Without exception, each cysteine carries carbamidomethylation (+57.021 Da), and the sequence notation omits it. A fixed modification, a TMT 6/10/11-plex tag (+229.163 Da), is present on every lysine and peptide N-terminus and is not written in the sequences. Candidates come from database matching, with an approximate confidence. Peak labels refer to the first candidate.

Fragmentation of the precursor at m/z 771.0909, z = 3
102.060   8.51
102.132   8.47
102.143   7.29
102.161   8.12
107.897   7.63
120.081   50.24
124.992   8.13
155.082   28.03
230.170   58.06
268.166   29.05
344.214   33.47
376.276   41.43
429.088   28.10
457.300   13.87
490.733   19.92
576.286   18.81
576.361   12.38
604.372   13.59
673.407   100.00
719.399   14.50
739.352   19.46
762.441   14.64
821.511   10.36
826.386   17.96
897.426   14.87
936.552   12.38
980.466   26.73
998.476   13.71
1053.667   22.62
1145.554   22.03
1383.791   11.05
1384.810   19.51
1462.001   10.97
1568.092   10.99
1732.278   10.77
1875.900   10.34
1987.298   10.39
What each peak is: y1 at 376.276; y3 at 576.361; y4 at 673.407; y8 at 1053.667; b4 at 576.286; b5 at 739.352; b6 at 826.386; b7 at 897.426; b8 at 998.476; b9 at 1145.554; b8-H2O at 980.466; int PG at 155.082; int LPG at 268.166; imm. F at 120.081; cleaved tag at 230.170
Candidate: SSGDYSATFLPGLIPAEK
Est. probability: 99%
Modified residues: only the fixed ones
Formula: C100[13C]8H169N21[15N]2O32
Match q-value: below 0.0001
Precursor neutral mass: 2310.251 Da
Residues whose order the peaks leave open: S1-D4, P11-I14, A16-E17

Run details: Organism: Rattus norvegicus. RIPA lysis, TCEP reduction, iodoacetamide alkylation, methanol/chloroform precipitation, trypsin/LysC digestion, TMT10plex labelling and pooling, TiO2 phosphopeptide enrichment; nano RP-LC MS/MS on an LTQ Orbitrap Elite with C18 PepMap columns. Sample details: strain: INS-1E; material: cell lysate; medium: Krebs-Ringer bicarbonate HEPES buffer; multiplexed conditions: high glucose 16.7 mM and low glucose 2.5 mM at 5, 30 and 60 min. Enzyme used for proteolysis: trypsin. The peptides were measured on LTQ Orbitrap Elite.